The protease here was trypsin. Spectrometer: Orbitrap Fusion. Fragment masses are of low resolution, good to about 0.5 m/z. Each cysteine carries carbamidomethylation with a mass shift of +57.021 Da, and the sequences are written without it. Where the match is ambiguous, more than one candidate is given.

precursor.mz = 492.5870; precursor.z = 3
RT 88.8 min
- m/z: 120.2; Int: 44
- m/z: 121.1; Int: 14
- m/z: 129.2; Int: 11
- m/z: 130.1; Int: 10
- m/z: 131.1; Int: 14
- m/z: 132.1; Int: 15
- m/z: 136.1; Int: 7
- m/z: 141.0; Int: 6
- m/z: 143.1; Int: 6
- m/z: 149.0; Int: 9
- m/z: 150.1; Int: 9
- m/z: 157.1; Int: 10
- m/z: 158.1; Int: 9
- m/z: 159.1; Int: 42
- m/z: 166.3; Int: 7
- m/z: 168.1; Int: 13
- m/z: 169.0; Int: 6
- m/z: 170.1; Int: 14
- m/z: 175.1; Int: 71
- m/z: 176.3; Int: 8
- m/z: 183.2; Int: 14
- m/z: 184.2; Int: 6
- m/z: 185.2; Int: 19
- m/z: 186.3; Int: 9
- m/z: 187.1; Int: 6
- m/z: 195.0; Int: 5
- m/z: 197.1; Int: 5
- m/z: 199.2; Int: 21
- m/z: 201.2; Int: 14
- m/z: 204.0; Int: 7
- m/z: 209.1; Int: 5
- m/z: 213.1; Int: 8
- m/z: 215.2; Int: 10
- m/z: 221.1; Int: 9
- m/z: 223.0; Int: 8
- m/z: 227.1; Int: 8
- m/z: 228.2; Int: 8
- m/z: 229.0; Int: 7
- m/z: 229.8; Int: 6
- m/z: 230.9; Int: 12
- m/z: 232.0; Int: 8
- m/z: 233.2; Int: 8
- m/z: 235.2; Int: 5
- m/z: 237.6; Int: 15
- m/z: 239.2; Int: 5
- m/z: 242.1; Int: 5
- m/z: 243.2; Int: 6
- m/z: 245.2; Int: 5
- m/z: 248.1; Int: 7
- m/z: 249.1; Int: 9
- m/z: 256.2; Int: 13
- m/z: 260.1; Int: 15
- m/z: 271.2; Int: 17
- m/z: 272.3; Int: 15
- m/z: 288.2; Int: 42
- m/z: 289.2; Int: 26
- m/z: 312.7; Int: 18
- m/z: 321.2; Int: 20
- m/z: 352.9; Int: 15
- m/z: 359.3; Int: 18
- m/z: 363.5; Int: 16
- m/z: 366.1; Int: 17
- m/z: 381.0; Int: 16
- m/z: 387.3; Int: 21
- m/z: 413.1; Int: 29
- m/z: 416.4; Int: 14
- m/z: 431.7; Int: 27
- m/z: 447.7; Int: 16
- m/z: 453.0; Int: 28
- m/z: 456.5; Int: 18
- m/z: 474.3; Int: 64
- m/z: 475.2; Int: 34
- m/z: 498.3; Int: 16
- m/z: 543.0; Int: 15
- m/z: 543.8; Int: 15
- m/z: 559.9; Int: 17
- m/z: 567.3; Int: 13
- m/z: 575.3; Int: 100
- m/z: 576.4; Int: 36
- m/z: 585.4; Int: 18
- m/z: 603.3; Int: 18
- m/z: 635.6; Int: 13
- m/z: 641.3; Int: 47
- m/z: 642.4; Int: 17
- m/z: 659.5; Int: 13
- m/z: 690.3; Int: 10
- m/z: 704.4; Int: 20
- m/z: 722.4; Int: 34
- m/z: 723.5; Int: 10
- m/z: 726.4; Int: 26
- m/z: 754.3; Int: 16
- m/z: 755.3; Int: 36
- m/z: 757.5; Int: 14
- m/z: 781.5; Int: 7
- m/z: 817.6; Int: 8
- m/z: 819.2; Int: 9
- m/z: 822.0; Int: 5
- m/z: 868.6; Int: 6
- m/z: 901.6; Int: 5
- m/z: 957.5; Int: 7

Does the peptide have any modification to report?
Yes, the peptide carries oxidation on M1.

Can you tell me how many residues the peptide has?
Length: 11 residues.

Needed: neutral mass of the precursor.
Applying (m/z − 1.00728) × 3 yields 1474.739 Da.

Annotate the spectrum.
120.2 = Imm-F; 157.1 = y1-H2O+; 159.1 = Imm-W; 175.1 = y1+; 248.1 = a2+; 288.2 = y2+; 321.2 = b5++; 413.1 = b3+; 474.3 = y3+; 498.3 = a4+; 575.3 = y4+; 576.4 = y4+ isotope; 641.3 = b5+; 642.4 = b5+ isotope; 722.4 = y5+; 723.5 = y5+ isotope; 754.3 = b6+; 901.6 = b7+

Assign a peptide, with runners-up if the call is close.
M[+15.9949]QHIDLFTWLR - highly likely, 90%; or MQH[+15.9949]IDLFTWLR - less likely, 5%
These differ only in where the modification sits.